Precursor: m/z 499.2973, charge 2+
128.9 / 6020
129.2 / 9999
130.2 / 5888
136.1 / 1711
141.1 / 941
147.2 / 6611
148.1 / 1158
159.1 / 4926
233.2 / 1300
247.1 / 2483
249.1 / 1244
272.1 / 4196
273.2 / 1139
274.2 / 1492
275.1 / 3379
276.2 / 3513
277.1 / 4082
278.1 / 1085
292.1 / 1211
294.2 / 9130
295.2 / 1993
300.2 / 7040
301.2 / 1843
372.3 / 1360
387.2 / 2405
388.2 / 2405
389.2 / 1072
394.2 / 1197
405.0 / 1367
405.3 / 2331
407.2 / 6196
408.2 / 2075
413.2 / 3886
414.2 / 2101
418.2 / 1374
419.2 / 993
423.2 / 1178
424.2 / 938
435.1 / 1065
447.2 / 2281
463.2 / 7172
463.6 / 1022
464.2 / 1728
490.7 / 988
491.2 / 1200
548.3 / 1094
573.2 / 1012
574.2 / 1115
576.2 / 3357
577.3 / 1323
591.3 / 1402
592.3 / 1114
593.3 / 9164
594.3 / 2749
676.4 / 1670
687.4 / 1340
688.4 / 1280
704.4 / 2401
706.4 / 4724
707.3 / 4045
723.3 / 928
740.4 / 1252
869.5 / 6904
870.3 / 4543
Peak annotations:
mz,ion
136.1,imm. Y
147.2,y1
159.1,imm. W
274.2,b2-H2O
275.1,b2-NH3
276.2,y2-H2O
292.1,b2
294.2,y2
387.2,b3-H2O
388.2,b3-NH3
405.3,b3
407.2,y3
408.2,y3 isotope
573.2,b4-H2O
574.2,b4-NH3
591.3,b4
593.3,y4
594.3,y4 isotope
676.4,a5
687.4,b5-NH3
704.4,b5
706.4,y5
869.5,y6
870.3,y6 isotope
Proposed peptides: {"KYIWLFK": "high, 99%"}
PTMs: none; Intensity explained: 47%; Cleavages seen: 6 of 6; From protein: Glucose-1-phosphate adenylyltransferase (Tery_4395, Q10WJ1); Species: Trichodesmium erythraeum; Neutral mass: 996.580 Da

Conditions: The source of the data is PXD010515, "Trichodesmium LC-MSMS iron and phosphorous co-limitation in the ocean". Sample organism: Trichodesmium erythraeum IMS101. Sample conditions: strain: IMS101. Protease: trypsin. Run on Orbitrap Fusion. Expect fragment mass errors of up to 0.5 m/z.